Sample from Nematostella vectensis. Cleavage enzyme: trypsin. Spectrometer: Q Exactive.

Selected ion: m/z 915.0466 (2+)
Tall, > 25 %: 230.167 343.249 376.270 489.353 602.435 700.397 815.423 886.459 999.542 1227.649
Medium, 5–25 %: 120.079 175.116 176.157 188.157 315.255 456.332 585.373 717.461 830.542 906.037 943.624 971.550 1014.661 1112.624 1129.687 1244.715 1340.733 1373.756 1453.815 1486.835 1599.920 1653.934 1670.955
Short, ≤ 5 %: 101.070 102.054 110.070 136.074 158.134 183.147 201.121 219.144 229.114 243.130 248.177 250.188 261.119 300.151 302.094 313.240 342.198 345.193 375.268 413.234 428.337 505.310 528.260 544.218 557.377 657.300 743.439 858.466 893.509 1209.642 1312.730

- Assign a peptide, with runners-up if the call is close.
  (tmt)-LLEDDALLDIIK(tmt), 0.90

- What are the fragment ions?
  376.27 (y1), 489.35 (y2), 602.44 (y3), 717.46 (y4), 830.54 (y5), 943.62 (y6), 1014.66 (y7), 1129.69 (y8), 1244.72 (y9), 1373.76 (y10), 1486.84 (y11), 343.25 (b1), 456.33 (b2), 585.37 (b3), 700.40 (b4), 815.42 (b5), 886.46 (b6), 999.54 (b7), 1112.62 (b8), 1227.65 (b9), 1340.73 (b10), 1453.82 (b11), 1209.64 (b9-H2O), 315.26 (a1), 428.34 (a2), 557.38 (a3), 858.47 (a6), 971.55 (a7), 1312.73 (a10), 906.04 (parent-H2O 2+), 201.12 (internal LD-CO), 229.11 (internal LD), 243.13 (internal LE), 300.15 (internal DAL), 302.09 (internal DDA), 342.20 (internal LLD), 413.23 (internal DALL), 102.05 (Imm-E), 230.17 (cleaved tag)

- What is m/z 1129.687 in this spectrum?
  The ion observed at m/z 1129.687 is y8. It represents the last 8 residues (DALLDIIK), charge 1+.

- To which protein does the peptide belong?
  Cyclic nucleotide-binding domain-containing protein (NEMVEDRAFT_v1g82259, A7RHT2), residues 45 to 56.